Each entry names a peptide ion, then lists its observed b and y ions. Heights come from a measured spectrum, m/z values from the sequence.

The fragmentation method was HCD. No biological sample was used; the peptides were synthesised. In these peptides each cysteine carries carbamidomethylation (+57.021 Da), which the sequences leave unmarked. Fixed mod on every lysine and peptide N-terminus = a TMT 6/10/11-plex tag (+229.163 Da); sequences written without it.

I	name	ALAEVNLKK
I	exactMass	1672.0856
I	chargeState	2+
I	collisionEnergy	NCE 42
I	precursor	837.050
mz	Rel. Int.	Annotation
301.2073	100	b1
376.2757	45	y1
414.2914	61	b2
485.3285	46	b3
530.3682	7	y5++
614.3711	75	b4
649.4158	5	b8++
713.4395	31	b5
733.5336	31	y2
827.4824	39	b6
846.6177	16	y3
940.5665	16	b7
960.6606	26	y4
1059.7290	17	y5
1188.7716	9	y6
1259.8087	11	y7
1297.8243	6	b8
1372.8928	11	y8
//

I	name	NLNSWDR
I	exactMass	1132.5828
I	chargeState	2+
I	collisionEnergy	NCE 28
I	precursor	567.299
mz	Rel. Int.	Annotation
175.1190	100	y1
290.1459	2	y2
344.2131	12	b1
457.2972	8	b2
476.2252	2	y3
563.2573	3	y4
571.3401	14	b3
658.3721	18	b4
677.3002	5	y5
790.3842	5	y6
844.4515	9	b5
959.4784	44	b6
//

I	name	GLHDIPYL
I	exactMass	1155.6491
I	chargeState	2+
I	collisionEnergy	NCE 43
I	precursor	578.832
mz	Rel. Int.	Annotation
287.1917	13	b1
295.1652	19	y2
326.6844	69	b4++
383.2265	2	b5++
392.2180	5	y3
400.2757	44	b2
537.3347	16	b3
652.3616	100	b4
765.4457	3	b5
//

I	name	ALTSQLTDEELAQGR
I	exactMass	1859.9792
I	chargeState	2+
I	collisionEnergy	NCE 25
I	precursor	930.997
mz	Rel. Int.	Annotation
175.1190	17	y1
232.1404	16	y2
301.2073	68	b1
360.1990	13	y3
414.2914	70	b2
431.2361	17	y4
515.3391	47	b3
544.3202	40	y5
602.3711	18	b4
673.3628	24	y6
730.4297	34	b5
802.4053	100	y7
843.5137	35	b6
917.4323	13	y8
944.5614	16	b7
1018.4800	29	y9
1059.5884	70	b8
1131.5641	20	y10
1188.6310	14	b9
1259.6227	10	y11
1317.6736	23	b10
1346.6547	21	y12
1447.7023	31	y13
1560.7864	16	y14
1629.8533	4	b13
1686.8748	4	b14
//

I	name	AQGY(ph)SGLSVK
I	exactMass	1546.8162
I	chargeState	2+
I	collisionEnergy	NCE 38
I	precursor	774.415
mz	Rel. Int.	Annotation
301.2073	51	b1
376.2757	100	y1
429.2659	38	b2
475.3441	25	y2
486.2874	13	b3
562.3762	32	y3
675.4603	7	y4
729.3170	11	b4
732.4817	12	y5
816.3491	2	b5
819.5137	17	y6
873.3705	11	b6
986.4546	12	b7
1062.5433	3	y7
1073.4866	4	b8
1119.5648	15	y8
1172.5551	6	b9
//